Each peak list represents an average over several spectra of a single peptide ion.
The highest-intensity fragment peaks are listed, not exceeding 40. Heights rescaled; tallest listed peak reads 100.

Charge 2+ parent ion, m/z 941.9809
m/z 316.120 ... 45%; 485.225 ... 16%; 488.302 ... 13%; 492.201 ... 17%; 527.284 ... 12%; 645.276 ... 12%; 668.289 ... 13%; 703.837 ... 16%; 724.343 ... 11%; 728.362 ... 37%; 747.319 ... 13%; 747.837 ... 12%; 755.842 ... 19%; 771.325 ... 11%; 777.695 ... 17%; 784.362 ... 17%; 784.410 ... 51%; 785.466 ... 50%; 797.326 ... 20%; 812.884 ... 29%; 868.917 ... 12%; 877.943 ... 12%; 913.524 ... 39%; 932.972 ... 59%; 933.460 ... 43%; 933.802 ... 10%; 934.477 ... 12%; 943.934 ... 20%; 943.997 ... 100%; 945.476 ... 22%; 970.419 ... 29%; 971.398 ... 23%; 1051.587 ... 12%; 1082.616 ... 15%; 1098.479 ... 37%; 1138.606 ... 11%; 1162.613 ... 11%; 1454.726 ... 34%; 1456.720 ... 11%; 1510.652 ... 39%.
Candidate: EWLSETSHQPTVDIIK
Certainty: 0.98
Chemical formula: C84H131N21O28; Stretches of unproven order: E1-W2, S4-E5, T6-H8, P10-V12
Peaks accounted for:
m/z 316.120 ... 45% [b2]; 485.225 ... 16% [?]; 488.302 ... 13% [y4]; 492.201 ... 17% [?]; 527.284 ... 12% [?]; 645.276 ... 12% [b5]; 668.289 ... 13% [?]; 703.837 ... 16% [?]; 724.343 ... 11% [?]; 728.362 ... 37% [?]; 747.319 ... 13% [b13-NH3^2]; 747.837 ... 12% [?]; 755.842 ... 19% [b13^2]; 771.325 ... 11% [?]; 777.695 ... 17% [?]; 784.362 ... 17% [?]; 784.410 ... 51% [y14^2]; 785.466 ... 50% [y7]; 797.326 ... 20% [?]; 812.884 ... 29% [?]; 868.917 ... 12% [b15^2]; 877.943 ... 12% [?]; 913.524 ... 39% [y8]; 932.972 ... 59% [precursor-H2O^2]; 933.460 ... 43% [precursor-NH3^2]; 933.802 ... 10% [?]; 934.477 ... 12% [?]; 943.934 ... 20% [?]; 943.997 ... 100% [?]; 945.476 ... 22% [?]; 970.419 ... 29% [b8]; 971.398 ... 23% [?]; 1051.587 ... 12% [?]; 1082.616 ... 15% [?]; 1098.479 ... 37% [b9]; 1138.606 ... 11% [?]; 1162.613 ... 11% [?]; 1454.726 ... 34% [y13]; 1456.720 ... 11% [?]; 1510.652 ... 39% [b13].

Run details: organism=Zea mays. Fragmentation mode: CID.